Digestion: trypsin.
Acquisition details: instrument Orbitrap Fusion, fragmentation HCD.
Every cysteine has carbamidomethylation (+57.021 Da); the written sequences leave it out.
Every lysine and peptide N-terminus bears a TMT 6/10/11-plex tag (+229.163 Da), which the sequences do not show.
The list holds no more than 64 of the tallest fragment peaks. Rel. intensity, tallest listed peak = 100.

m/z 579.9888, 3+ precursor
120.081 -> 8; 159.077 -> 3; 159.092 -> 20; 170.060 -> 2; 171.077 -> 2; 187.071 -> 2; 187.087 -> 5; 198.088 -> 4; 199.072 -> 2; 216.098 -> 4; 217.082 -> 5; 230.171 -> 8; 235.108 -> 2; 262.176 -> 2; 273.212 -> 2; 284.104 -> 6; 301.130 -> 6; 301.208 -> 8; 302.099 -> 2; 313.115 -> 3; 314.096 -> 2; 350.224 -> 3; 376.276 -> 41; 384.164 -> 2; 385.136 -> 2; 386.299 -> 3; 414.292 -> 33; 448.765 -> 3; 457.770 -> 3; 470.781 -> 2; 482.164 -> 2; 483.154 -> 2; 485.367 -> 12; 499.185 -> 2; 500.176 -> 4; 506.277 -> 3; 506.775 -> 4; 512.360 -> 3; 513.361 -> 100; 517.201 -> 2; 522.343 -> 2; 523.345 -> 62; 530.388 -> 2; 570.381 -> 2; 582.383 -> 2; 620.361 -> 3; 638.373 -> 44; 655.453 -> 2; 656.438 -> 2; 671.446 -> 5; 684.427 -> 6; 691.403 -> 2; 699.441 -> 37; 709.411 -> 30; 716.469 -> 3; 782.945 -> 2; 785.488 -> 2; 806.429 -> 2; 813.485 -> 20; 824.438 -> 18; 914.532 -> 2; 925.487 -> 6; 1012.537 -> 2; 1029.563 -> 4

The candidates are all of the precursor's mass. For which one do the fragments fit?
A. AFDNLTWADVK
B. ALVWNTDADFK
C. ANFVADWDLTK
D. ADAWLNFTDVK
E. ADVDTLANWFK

B, peptide ALVWNTDADFK.

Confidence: confident
Peak assignments: 376.276: y1; 523.345: y2; 262.176: y2^2+; 638.373: y3; 709.411: y4; 824.438: y5; 925.487: y6; 301.208: b1; 414.292: b2; 513.361: b3; 699.441: b4; 813.485: b5; 914.532: b6; 1029.563: b7; 620.361: y3-H2O; 691.403: y4-H2O; 806.429: y5-H2O; 1012.537: b7-NH3; 273.212: a1; 386.299: a2; 485.367: a3; 671.446: a4; 785.488: a5; 159.077: int. DA-CO; 187.071: int. DA; 198.088: int. NT-H2O; 199.072: int. TD-H2O; 216.098: int. NT; 217.082: int. TD; 301.130: int. WN; 302.099: int. DAD; 120.081: imm. F; 159.092: imm. W; 230.171: tag ion